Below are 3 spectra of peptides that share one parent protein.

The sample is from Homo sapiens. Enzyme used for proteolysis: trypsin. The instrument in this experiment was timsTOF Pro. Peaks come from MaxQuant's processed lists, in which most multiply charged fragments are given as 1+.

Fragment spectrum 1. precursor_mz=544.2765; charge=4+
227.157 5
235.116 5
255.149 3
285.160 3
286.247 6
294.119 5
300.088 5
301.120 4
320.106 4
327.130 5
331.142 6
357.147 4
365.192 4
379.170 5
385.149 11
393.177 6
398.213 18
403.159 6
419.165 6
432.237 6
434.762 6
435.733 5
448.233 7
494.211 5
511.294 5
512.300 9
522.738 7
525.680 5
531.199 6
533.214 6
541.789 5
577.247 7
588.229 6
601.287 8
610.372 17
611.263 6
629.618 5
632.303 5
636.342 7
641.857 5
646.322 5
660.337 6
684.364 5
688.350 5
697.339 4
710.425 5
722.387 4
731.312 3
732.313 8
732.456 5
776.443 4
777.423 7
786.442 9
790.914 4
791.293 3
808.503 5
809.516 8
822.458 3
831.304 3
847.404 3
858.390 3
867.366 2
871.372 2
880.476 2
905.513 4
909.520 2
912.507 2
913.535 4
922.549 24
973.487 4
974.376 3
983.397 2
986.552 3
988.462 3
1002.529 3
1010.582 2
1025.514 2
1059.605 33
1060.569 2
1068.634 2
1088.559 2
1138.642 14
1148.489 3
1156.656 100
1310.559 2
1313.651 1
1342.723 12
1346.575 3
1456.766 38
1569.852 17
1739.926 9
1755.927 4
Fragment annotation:
398.213,y_3 +HNK
511.294,y_4 +L
610.372,y_5 +V
808.503,y_7 +VV
922.549,y_8 +N
1059.605,y_9 +H
1156.656,y_10 +P
636.342,y_11(2+) +D
1342.723,y_12 +A
1456.766,y_13 +N
1569.852,y_14 +L
1755.927,y_15 +W
419.165,b_4
905.513,y_8-NH3
235.116,internal PH
365.192,internal LHN
385.149,internal DTW-H2O
403.159,internal DTW
448.233,internal PHNV
First choice: AMDTWLNADPHNVVVLHNK [confident, 99%]

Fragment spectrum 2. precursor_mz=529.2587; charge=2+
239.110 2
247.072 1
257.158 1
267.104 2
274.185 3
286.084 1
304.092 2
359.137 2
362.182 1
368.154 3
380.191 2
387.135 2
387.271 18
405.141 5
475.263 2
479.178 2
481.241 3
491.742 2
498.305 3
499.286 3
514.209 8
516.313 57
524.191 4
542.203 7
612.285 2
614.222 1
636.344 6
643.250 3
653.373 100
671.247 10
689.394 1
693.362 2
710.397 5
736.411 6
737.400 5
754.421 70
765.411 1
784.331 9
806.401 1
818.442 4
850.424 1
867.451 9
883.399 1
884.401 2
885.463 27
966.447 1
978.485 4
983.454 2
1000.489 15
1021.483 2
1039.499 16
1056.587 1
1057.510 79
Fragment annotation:
274.185,y_2 +VR
387.271,y_3 +L
516.313,y_4 +E
653.373,y_5 +H
754.421,y_6 +T
885.463,y_7 +M
1000.489,y_8 +D
304.092,b_3 +GDM
405.141,b_4 +T
542.203,b_5 +H
671.247,b_6 +E
784.331,b_7 +L
883.399,b_8 +V
257.158,y_2-NH3
498.305,y_4-H2O
499.286,y_4-NH3
636.344,y_5-NH3
736.411,y_6-H2O
737.400,y_6-NH3
867.451,y_7-H2O
983.454,y_8-NH3
491.742,y_8-H2O(2+)
286.084,b_3-H2O
387.135,b_4-H2O
524.191,b_5-H2O
514.209,a_5
643.250,a_6
1057.510,precursor
362.182,internal HEL-H2O
368.154,internal THE
380.191,internal HEL
481.241,internal THEL
884.401,b_8 M+1
First choice: GDMTHELVR [confident, 99%]

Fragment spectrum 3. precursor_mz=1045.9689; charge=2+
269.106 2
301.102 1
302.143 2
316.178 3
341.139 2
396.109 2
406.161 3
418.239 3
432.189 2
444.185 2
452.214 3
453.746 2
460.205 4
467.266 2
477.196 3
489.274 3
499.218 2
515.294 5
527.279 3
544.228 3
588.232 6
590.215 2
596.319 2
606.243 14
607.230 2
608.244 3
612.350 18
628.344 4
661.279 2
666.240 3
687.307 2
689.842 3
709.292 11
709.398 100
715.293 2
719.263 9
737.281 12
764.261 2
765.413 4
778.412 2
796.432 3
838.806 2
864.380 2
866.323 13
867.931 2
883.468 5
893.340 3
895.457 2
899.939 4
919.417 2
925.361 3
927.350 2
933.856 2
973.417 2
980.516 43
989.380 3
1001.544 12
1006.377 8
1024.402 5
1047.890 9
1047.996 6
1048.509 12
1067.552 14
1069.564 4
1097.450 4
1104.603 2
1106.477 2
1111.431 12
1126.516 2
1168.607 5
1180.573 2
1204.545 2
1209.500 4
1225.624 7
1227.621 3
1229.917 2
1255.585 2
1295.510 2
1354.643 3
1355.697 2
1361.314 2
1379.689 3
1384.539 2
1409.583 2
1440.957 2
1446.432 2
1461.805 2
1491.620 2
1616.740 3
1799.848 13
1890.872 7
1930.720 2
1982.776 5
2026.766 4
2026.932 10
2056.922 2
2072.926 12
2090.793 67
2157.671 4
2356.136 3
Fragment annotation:
418.239,y_4
515.294,y_5 +P
612.350,y_6 +P
709.398,y_7 +P
796.432,y_8 +S
883.468,y_9 +S
980.516,y_10 +P
1067.552,y_11 +S
1168.607,y_12 +T
1225.624,y_13 +G
1354.643,y_14 +E
1890.872,y_18
477.196,b_4
606.243,b_5 +E
737.281,b_6 +M
866.323,b_7 +E
1024.402,b_9 +GT
1111.431,b_10 +S
1295.510,b_12 +PS
778.412,y_8-H2O
588.232,b_5-H2O
719.263,b_6-H2O
1006.377,b_9-H2O
406.161,internal FEE
First choice: EAFEEMEGTSPSSPPPSGVR [confident, 99%]

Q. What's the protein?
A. Tensin-1 (TNS1, Q9HBL0).